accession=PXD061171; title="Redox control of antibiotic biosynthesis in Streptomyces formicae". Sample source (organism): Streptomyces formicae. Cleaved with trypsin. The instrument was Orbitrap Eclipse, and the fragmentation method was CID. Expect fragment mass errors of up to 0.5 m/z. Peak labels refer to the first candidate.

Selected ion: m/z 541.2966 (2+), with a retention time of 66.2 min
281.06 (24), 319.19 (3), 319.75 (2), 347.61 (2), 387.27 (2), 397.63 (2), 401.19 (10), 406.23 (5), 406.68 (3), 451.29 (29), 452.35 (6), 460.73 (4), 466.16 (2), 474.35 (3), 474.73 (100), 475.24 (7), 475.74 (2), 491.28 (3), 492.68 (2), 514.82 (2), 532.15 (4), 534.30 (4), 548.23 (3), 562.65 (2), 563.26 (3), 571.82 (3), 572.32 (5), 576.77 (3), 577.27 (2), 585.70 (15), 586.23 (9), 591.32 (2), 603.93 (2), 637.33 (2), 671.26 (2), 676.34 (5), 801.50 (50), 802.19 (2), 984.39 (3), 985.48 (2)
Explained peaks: 281.06 y2 | 406.23 b1 | 491.28 y4 | 534.30 b2 | 548.23 y5 | 563.26 a3 | 591.32 b3 | 676.34 y6 | 801.50 b5
Interpretation: [+304.2071]-TQGPIFD
ID confidence: 0.95
Other contenders: none found
Modified residues: a TMTpro tag on the N-terminus
Chemical formula: C43[13C]7H77N9[15N]2O15
From protein: Uncharacterized protein (KY5_2764c, A0A291Q836)
Measured neutral mass: 1080.579 Da
Stretches of unproven order: P4-I5, F6-D7